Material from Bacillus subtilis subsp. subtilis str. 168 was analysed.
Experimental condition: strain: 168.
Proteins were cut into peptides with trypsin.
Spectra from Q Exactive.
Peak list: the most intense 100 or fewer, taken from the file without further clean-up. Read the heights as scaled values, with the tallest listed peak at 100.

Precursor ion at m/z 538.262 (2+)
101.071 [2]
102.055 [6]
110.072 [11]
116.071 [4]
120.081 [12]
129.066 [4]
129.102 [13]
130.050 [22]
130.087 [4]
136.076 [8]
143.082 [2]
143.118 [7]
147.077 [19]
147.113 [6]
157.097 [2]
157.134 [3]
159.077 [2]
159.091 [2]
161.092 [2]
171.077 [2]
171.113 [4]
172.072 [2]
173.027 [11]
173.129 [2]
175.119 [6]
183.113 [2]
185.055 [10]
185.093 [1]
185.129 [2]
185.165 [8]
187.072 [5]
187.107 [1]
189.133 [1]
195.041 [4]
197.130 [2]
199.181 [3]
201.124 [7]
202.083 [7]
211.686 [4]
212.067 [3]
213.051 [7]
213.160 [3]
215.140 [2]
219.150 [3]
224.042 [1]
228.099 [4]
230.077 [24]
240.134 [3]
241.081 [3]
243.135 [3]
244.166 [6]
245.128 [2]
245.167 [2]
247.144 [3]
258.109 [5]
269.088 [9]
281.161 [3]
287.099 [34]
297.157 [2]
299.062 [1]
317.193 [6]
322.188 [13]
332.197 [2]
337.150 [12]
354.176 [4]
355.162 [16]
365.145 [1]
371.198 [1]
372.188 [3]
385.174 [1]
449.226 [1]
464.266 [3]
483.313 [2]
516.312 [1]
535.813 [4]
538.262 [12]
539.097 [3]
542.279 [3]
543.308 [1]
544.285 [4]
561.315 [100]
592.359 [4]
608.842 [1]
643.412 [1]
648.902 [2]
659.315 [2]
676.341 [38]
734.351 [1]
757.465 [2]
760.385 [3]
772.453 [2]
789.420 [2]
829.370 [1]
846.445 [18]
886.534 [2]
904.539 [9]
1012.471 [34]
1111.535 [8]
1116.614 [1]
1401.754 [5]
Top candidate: DNGIDPFGAR[Methyl]
Match probability: 75%
Runners-up: anything else - 25%
Observed mass: 1074.509 Da
Matched peaks: 561.315 -> y5, 676.341 -> y6, 287.099 -> b3, 230.077 -> b2, 846.445 -> y8, 120.081 -> F immonium, 538.262 -> prec^2, 269.088 -> b3-H2O, 143.118 -> int(GI-CO), 213.051 -> b2-NH3, 202.083 -> a2, 317.193 -> y3, 171.113 -> int(GI), 544.285 -> y5-NH3, 129.066 -> int(GA), 212.067 -> b2-H2O, 464.266 -> y4, 281.161 -> y5^2, 101.071 -> int(GA-CO), 789.420 -> y7, 245.128 -> int(PF), 172.072 -> int(NG), 659.315 -> y6-NH3, 189.133 -> y1